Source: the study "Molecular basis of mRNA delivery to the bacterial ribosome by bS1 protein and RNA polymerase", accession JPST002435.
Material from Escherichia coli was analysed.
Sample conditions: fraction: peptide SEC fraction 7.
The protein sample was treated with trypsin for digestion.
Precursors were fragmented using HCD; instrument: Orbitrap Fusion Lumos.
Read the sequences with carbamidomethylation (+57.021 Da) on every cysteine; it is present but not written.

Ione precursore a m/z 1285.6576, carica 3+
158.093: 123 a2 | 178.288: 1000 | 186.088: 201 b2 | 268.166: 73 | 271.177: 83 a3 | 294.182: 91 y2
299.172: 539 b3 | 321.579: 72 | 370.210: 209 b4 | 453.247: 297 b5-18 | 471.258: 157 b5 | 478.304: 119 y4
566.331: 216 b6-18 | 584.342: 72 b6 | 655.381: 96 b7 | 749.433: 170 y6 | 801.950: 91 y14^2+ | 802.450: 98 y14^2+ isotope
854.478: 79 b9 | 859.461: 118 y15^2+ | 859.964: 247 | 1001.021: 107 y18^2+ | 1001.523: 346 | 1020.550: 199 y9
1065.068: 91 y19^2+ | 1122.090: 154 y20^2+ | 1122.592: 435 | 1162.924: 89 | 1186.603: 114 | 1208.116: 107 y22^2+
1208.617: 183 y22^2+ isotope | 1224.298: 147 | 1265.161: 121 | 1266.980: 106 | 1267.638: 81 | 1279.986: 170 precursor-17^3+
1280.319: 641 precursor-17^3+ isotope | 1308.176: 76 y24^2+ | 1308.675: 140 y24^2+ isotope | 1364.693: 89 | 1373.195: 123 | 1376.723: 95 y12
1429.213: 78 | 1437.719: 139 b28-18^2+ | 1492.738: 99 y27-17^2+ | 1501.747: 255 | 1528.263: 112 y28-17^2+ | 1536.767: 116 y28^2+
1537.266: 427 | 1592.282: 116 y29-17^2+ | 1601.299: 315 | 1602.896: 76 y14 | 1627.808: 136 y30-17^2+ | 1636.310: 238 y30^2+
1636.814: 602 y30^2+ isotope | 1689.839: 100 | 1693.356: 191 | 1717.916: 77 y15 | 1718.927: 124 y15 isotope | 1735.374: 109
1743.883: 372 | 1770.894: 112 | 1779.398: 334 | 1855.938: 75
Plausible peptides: {"NALATIAQAQEESLGDNKPADDLLNLEGVDRDLAFK": "99%"}
Mods: none | Elemental formula: C165H268N46O60 | Matched intensity: 55% | Backbone bonds with an ion: 20 of 35 | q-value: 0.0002 | Protein: Transcription termination/antitermination protein NusA (nusA, P0AFF8) | Residues: 412-447 | Taxon: Escherichia coli | Order not shown by the fragments: N1-A2, Q10-E12, S13-L14, G15-D16, P19-D21, N25-E27, G28-D30, R31-D32, L33-A34, F35-K36